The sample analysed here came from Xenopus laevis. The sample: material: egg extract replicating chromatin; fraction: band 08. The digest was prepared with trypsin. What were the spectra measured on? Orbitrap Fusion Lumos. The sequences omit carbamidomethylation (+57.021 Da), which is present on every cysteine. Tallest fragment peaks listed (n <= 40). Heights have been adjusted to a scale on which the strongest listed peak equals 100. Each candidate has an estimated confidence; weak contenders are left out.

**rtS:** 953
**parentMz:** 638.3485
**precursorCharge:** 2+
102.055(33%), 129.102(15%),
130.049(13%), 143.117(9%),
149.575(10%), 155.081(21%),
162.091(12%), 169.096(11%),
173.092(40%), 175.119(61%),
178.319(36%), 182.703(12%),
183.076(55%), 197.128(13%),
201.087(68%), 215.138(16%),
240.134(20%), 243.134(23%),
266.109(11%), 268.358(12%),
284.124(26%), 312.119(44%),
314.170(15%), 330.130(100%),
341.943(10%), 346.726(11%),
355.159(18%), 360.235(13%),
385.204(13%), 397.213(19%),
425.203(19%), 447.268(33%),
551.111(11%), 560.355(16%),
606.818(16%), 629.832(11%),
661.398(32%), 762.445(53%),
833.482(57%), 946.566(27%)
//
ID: EAELATTLSGKR
P(correct): 99%
Mods: none; Elemental formula: C53H94N16O20; Monoisotopic mass: 1274.6830 Da; Error: -0.5 ppm; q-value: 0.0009; Precursor neutral mass: 1274.682 Da
Peak identities: 175.119 y1+, 360.235 y3+, 447.268 y4+, 560.355 y5+, 661.398 y6+, 762.445 y7+, 833.482 y8+, 946.566 y9+, 201.087 b2+, 330.130 b3+, 183.076 b2-H2O+, 312.119 b3-H2O+, 425.203 b4-H2O+, 102.055 a1+, 173.092 a2+, 629.832 precursor-NH3++, 197.128 internal TL-H2O, 215.138 internal TL, 243.134 internal EL, 314.170 internal AEL